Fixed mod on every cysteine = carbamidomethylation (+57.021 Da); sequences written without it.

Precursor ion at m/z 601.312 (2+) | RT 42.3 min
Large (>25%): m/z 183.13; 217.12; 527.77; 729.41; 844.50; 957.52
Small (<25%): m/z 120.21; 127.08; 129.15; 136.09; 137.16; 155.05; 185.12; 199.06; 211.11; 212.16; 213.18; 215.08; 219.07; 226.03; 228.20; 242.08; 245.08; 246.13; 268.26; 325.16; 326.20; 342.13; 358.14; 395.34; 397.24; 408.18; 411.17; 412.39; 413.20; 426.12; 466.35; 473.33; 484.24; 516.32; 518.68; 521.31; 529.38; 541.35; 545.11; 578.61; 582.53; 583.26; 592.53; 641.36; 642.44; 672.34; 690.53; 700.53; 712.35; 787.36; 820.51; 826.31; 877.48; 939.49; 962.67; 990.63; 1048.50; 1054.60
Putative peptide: FPLDSTGSELK[+8.0142]
Reliability: very strong, 99%
Modified residues: a heavy SILAC label on K11; Chemical formula: C47[13C]6H84N10[15N]2O19; Calculated mass: 1200.6118 Da; Share of listed intensity explained: 55%; From protein: Ubiquitin domain-containing protein UBFD1 (UBFD1, O14562); Organism: Homo sapiens; Order taken from the database: none
Marked peaks:
ion	m/z
y1-H2O	137.16
y1	155.05
a2	217.12
b2	245.08
y2	268.26
b3	358.14
y3	397.24
y4-H2O	466.35
b4	473.33
y4	484.24
y10^2	527.77
y5	541.35
precursor-H2O^2	592.53
y6	642.44
y7-NH3	712.35
y7	729.41
b8-H2O	787.36
y8	844.50
y9-H2O	939.49
y9	957.52
y10	1054.60

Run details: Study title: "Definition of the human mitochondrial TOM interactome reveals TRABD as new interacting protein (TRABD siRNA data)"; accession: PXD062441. Sample source (organism): Homo sapiens. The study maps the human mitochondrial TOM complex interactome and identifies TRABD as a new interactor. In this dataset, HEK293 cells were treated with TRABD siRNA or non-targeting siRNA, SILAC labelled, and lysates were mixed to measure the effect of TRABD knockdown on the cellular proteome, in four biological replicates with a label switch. Proteolysis was carried out with trypsin. Precursors were fragmented using HCD; instrument: Orbitrap Ascend. MS2 resolution: low (0.5 m/z tolerance).